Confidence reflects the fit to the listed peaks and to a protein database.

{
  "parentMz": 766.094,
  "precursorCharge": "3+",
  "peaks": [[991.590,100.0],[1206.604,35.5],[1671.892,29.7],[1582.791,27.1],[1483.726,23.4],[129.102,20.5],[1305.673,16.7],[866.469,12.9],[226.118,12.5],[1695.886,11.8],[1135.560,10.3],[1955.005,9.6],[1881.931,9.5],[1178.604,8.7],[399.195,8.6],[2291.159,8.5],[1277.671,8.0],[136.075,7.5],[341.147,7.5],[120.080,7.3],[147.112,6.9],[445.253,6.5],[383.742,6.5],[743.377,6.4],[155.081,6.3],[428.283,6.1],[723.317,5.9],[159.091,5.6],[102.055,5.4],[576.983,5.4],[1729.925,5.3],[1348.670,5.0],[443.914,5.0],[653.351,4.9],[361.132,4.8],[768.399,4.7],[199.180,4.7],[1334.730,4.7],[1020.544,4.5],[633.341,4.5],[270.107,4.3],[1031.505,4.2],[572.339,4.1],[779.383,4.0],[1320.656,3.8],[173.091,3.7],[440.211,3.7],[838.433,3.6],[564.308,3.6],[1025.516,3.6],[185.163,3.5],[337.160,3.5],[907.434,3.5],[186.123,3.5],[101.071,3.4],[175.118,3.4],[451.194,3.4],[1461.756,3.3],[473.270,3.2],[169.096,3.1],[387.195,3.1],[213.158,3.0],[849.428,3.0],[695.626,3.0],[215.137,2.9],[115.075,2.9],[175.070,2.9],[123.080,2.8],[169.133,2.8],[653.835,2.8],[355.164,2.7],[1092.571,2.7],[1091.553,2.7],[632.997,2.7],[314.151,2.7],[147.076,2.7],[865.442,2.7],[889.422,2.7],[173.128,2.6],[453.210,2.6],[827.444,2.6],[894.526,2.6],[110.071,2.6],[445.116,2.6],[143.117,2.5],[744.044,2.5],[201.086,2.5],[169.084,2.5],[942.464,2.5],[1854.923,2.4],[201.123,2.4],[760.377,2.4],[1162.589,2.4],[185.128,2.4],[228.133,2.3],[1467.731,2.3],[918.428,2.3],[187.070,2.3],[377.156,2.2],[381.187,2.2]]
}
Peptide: APADLGKGGVPGDAVPGAPVAAPLAK
Reliability: 90%
Alternative assignments: none close
PTMs: none
Monoisotopic mass: 2295.2587 Da
Cleavages seen: 10 of 25
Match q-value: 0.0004
Protein: Serine/threonine-protein kinase PLK1 (Plk1, Q07832)
Taxon: Mus musculus
Peak identities: y1-H2O 129.102; y1 147.112; b2 169.096; y2-NH3 201.123; internal PGA 226.118; internal PGD 270.107; y8++ 383.742; y4 428.283; internal PGDAV 440.211; b7 653.351; b10 866.469; y11 991.590; b12 1020.544; b13 1135.560; a14 1178.604; b14 1206.604; a15 1277.671; b15 1305.673

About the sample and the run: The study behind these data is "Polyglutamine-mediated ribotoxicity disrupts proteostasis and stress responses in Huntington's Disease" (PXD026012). Species listed for the study: Homo sapiens and Mus musculus. Experimental condition: method: HCD, Orbitrap MS/MS peak list (MaxQuant). Digested with trypsin. Note that fragments of known charge are reported as if singly charged.